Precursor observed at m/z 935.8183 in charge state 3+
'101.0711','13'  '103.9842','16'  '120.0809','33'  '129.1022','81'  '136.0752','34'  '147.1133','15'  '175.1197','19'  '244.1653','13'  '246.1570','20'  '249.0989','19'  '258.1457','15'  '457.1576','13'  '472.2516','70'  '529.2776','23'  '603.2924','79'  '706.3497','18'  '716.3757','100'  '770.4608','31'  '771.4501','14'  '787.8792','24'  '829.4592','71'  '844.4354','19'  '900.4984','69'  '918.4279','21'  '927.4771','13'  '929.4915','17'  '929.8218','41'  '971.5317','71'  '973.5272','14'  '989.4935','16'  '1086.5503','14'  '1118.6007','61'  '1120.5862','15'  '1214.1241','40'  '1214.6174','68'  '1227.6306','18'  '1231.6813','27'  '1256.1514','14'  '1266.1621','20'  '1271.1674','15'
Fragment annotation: 175.1197 = y1, 246.1570 = y2, 472.2516 = y4, 603.2924 = y5, 716.3757 = y6, 829.4592 = y7, 900.4984 = y8, 971.5317 = y9, 1118.6007 = y10, 1231.6813 = y11, 770.4608 = b7, 706.3497 = b13 2+, 787.8792 = b14 2+, 844.4354 = b15 2+, 929.8218 = prec-H2O 3+, 457.1576 = int PDED, 529.2776 = int PNGFL, 101.0711 = imm. Q, 120.0809 = imm. F, 136.0752 = imm. Y
Assignment: KIPNGFLPDEDQGYLFAALIMPEAR 0.99
Elemental formula: C129H197N31O37S | Calculated monoisotopic mass: 2804.4207 Da | Error: +4.4 ppm | Bonds covered: 12 of 24 | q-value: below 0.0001 | Observed mass: 2804.433 Da

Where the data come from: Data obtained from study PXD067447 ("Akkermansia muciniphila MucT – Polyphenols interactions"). Sample organism: Akkermansia muciniphila ATCC BAA-835. For digestion, trypsin was used. Run on Orbitrap Exploris 480, fragmented with HCD.